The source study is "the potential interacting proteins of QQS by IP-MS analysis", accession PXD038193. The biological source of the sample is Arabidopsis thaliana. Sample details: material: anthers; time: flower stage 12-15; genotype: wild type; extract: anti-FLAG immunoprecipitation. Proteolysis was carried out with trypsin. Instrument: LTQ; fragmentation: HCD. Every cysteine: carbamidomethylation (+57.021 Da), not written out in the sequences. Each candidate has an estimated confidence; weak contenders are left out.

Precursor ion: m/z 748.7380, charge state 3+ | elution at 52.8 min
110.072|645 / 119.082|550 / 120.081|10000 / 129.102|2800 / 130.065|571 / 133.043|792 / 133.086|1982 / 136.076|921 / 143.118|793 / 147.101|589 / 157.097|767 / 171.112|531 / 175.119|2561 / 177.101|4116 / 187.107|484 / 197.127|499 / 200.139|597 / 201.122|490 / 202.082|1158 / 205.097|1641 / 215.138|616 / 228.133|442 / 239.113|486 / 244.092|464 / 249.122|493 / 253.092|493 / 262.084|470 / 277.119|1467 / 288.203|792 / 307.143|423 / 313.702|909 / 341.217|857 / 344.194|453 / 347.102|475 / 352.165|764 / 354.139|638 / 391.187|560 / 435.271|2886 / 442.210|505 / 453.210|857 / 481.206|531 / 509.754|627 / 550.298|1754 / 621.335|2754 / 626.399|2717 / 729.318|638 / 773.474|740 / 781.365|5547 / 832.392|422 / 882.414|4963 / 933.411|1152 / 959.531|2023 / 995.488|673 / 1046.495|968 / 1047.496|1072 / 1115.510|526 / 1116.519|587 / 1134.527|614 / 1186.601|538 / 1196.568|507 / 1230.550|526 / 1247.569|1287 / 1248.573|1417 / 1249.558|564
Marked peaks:
* 175.119 = y1
* 288.203 = y2
* 626.399 = y5
* 313.702 = y5 2+
* 773.474 = y6
* 959.531 = y8
* 157.097 = b2
* 1186.601 = b11
* 129.102 = a2
* 344.194 = int PVF
* 120.081 = F immonium
Matches:
1) GVDSDQLKPVFVGEFPQLLR (confidence 90%)
Mods: none
Molecular formula: C103H162N26O30
Explained intensity: 30%
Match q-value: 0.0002
Observed mass: 2243.192 Da
Order not shown by the fragments: G1-V2, D3-F11, G13-E14, P16-L18
Further peaks fit a co-eluting peptide: GFFEVTHDISNLTCADFLR (3+, m/z 748.02): b2 205.097, b3 352.165, y3 435.271, b4 481.206, y4 550.298, y5 621.335, y6 781.365, y7 882.414, b8 933.411, b9 1046.495, y10 1196.568, b11 1247.569